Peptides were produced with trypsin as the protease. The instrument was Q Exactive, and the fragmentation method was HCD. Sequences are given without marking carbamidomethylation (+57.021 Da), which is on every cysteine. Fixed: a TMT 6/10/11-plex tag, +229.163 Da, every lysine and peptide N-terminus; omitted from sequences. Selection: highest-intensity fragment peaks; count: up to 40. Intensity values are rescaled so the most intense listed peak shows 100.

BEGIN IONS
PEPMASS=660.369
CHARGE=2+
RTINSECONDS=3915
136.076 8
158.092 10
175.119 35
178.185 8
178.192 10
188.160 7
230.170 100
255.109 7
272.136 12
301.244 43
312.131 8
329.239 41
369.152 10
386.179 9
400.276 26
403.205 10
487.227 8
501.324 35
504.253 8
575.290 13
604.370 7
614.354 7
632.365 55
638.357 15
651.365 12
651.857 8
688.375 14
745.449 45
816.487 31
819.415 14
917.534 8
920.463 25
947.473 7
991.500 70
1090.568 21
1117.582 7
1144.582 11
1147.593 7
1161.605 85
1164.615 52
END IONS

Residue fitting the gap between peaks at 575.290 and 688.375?
The two peaks differ by 113.085; this matches leucine or isoleucine (L/I), residue mass 113.084.

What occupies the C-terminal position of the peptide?
R (arginine).

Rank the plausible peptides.
VATMLATGGNR
Conf.: 0.99
Other possibilities: none found

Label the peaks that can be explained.
175.12 = y1+; 403.21 = y4+; 504.25 = y5+; 575.29 = y6+; 688.38 = y7+; 819.42 = y8+; 920.46 = y9+; 991.50 = y10+; 329.24 = b1+; 400.28 = b2+; 501.32 = b3+; 632.37 = b4+; 745.45 = b5+; 816.49 = b6+; 917.53 = b7+; 158.09 = y1-NH3+; 272.14 = y2-NH3+; 386.18 = y4-NH3+; 487.23 = y5-NH3+; 614.35 = b4-H2O+; 301.24 = a1+; 604.37 = a4+; 651.37 = p-H2O++; 651.86 = p-NH3++; 230.17 = cleaved tag

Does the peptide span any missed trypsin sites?
Missed sites: 0.